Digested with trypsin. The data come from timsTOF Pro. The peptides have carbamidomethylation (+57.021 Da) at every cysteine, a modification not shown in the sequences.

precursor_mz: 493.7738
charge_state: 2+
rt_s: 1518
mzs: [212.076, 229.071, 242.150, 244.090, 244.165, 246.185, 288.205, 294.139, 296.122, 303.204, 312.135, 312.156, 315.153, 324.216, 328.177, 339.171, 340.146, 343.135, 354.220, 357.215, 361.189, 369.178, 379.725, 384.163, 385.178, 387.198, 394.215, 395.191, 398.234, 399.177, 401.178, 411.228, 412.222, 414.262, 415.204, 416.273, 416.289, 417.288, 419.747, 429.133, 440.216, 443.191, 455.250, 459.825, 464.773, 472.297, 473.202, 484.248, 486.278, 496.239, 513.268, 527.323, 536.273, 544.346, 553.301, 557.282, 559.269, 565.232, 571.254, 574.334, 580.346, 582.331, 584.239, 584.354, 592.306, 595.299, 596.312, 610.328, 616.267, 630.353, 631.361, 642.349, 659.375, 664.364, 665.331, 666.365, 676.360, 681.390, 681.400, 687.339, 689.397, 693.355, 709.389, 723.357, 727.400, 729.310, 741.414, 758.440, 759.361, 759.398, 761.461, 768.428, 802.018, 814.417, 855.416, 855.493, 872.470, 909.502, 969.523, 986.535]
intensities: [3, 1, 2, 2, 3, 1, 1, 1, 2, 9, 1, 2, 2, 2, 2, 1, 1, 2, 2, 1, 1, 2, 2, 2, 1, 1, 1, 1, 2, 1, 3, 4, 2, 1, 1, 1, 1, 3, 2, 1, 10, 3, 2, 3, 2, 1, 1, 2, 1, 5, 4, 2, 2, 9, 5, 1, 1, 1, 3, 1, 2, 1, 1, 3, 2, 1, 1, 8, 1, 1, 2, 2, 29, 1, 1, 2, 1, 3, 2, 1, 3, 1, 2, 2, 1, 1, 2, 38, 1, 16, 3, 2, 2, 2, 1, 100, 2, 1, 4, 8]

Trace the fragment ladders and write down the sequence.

Given a precursor m/z of 493.7738 and a charge of 2+, the neutral mass equals 985.533 Da.

y-ion series, C-terminus onward, starting at 19.018 (water plus a proton):
y2 246.185: +227.167 = a gap that may be K + V (this step gives no order)
y3 303.204: +57.019 = G
y4 416.289: +113.085 = L/I
y5 544.346: +128.057 = Q
y6 659.375: +115.029 = D
y7 758.440: +99.065 = V
y8 855.493: +97.053 = P
From the final y ion to the full peptide (MH+): 131.05 = M

The b ions, taken from the N-terminus, build up from a proton (1.007):
b? 443.191: +442.184 = an unread stretch
b? 571.254: +128.063 = Q

Sequence with mass gaps: MPVDQLG<gap 227.167>. Read L as L or I.

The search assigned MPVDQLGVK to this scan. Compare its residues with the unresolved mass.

227.167 Da is VK, whose residues add up to 227.163.
Peptide mass: 985.527 Da (calculated).

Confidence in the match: 99%
Peak annotations:
y8	855.493
y7	758.440
y6	659.375
int(PVDQ)	440.216
y5	544.346
y3	303.204
prec	986.535
int(PVDQL)	553.301
b4	443.191
b5	571.254
int(PVD)	312.156
y5-NH3	527.323
y7 2+	379.725
int(QL)	242.150
y6-NH3	642.349
b7-H2O	723.357
y7-NH3	741.414
a4	415.204
y4	416.289
y2	246.185